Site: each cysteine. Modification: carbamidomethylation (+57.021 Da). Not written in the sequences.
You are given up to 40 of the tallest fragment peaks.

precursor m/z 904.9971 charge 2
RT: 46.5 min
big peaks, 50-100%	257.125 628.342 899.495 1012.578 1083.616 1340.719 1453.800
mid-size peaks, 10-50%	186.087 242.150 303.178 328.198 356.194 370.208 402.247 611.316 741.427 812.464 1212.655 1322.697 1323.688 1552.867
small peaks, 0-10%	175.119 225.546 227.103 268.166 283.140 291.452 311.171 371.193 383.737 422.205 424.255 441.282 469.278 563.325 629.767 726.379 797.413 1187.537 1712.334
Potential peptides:
1) GQAVLQEAISALPEVQR | 0.99
Modified residues: none; Monoisotopic mass: 1807.9792 Da; Mass error: +0.2 ppm; Backbone bonds with an ion: 14 of 16; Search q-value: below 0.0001; Observed mass: 1807.980 Da; Order not fixed by the main ion series: G1-Q2, P13-E14
Annotation: 175.119 -> y_1, 186.087 -> b_2, 227.103 -> int(PE), 242.150 -> int(LQ), 257.125 -> b_3, 303.178 -> y_2, 328.198 -> a_4, 356.194 -> b_4, 371.193 -> int(LQE), 402.247 -> y_3, 441.282 -> a_5, 469.278 -> b_5, 611.316 -> y_5-NH3, 628.342 -> y_5, 726.379 -> b_7, 741.427 -> y_6, 797.413 -> b_8, 812.464 -> y_7, 899.495 -> y_8, 1012.578 -> y_9, 1083.616 -> y_10, 1212.655 -> y_11, 1322.697 -> y_12-H2O, 1323.688 -> y_12-NH3, 1340.719 -> y_12, 1453.800 -> y_13, 1552.867 -> y_14

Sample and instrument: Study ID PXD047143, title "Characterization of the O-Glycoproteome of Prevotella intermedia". The specimen is from Prevotella intermedia ATCC 25611 = DSM 20706. Experimental condition: strain: ATCC 25611. Protein digestion was performed with trypsin. Note that the instrument was Orbitrap Fusion Lumos.